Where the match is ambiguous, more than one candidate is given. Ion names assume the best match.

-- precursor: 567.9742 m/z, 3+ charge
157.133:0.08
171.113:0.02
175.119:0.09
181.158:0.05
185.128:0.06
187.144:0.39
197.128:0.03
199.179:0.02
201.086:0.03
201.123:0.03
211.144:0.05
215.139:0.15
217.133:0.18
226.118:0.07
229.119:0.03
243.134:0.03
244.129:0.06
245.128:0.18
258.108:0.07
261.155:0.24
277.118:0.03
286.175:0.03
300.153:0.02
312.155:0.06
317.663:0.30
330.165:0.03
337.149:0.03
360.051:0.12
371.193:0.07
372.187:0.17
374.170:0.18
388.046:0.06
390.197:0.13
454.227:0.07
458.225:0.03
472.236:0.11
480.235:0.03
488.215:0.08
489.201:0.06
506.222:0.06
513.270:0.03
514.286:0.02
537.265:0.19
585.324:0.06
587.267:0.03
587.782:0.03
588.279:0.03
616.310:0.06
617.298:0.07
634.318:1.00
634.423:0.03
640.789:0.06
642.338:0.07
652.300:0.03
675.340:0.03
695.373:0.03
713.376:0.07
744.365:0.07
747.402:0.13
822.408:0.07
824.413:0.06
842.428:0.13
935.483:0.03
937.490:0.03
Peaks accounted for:
261.155,y2 +NK
390.197,y3 +E
537.265,y4 +F
634.318,y5 +P
317.663,y5^2
747.402,y6 +L
371.193,b4
472.236,b5 +T
585.324,b6 +L
642.338,b7 +G
713.376,b8 +A
842.428,b9 +E
244.129,y2-17
372.187,y3-18
616.310,y5-18
617.298,y5-17
454.227,b5-18
695.373,b8-18
824.413,b9-18
937.490,b10-18
157.133,AL-28 internal
171.113,LG internal
185.128,AL internal
187.144,TL-28 internal
197.128,TL-18 internal
201.086,AE internal
201.123,LD-28 internal
211.144,LP internal
215.139,TL internal
217.133,PF-28 internal
229.119,LD internal
243.134,EL internal
245.128,PF internal
258.108,GAE internal
277.118,FE internal
300.153,ALD internal
312.155,LDT-18 internal
330.165,LDT internal
374.170,PFE internal
488.215,PFEN internal
Suggested sequence: AALDTLGAELLPFENK
Estimated confidence: 99%
Modified residues: none; Intensity explained: 81%; Backbone bonds with an ion: 11 of 15; Observed mass: 1700.901 Da; Stretches of unproven order: A1-D4, N15-K16

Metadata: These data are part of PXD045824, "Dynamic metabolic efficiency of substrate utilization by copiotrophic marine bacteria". The study's record names Alteromonas macleodii and Ruegeria pomeroyi DSS-3. Recorded for this sample: strain: DSS-3; material: cells; medium: acetate. The enzyme used for digestion was trypsin. Tandem mass spectra were obtained on Orbitrap Fusion.